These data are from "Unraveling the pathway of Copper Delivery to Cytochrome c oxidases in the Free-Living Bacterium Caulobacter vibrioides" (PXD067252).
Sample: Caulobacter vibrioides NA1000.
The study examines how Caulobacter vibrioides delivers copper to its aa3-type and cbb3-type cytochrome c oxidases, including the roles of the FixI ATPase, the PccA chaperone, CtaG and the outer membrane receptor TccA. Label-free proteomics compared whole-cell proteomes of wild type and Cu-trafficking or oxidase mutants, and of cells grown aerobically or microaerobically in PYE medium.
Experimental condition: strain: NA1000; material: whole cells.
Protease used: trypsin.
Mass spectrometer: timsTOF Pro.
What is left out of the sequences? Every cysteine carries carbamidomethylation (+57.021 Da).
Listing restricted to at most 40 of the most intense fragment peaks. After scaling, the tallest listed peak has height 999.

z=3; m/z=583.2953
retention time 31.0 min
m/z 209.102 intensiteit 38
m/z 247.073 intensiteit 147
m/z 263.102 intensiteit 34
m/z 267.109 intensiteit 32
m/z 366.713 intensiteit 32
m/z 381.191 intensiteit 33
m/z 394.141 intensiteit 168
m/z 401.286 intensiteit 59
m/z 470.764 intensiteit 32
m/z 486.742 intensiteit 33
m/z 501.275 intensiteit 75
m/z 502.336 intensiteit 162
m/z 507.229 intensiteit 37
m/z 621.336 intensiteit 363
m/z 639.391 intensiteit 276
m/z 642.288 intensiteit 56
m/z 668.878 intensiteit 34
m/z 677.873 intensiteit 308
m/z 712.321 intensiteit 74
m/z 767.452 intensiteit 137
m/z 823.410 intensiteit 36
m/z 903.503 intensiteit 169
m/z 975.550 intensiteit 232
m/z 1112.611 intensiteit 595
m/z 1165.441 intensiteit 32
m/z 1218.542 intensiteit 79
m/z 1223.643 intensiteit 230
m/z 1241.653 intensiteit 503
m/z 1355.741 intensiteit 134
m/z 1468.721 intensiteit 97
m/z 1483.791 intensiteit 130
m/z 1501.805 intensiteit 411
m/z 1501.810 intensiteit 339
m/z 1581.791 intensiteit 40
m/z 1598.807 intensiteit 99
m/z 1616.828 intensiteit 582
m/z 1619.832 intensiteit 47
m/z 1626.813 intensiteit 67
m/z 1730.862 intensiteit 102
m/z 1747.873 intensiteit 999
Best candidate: MDFLEHAHQHTLIR, high
Modified residues: none | Chemical formula: C77H118N24O21S | Theoretical neutral mass: 1746.8624 Da | Precursor mass error: +1.0 ppm | Matched intensity: 80% | Bonds covered: 10 of 13 | Species: Caulobacter vibrioides | Measured neutral mass: 1746.864 Da
Fragment annotation: 209.102: internal-HA | 247.073: b(2) | 263.102: internal-DF | 267.109: internal-EH | 394.141: b(3) | 401.286: y(3) | 501.275: y(12) 3+ | 502.336: y(4) | 507.229: b(4) | 621.336: y(10) 2+ | 639.391: y(5) | 677.873: y(11) 2+ | 767.452: y(6) | 975.550: y(8) | 1112.611: y(9) | 1223.643: y(10)-H2O | 1241.653: y(10) | 1483.791: y(12)-H2O | 1501.805: y(12) | 1598.807: y(13)-H2O | 1616.828: y(13) | 1747.873: precursor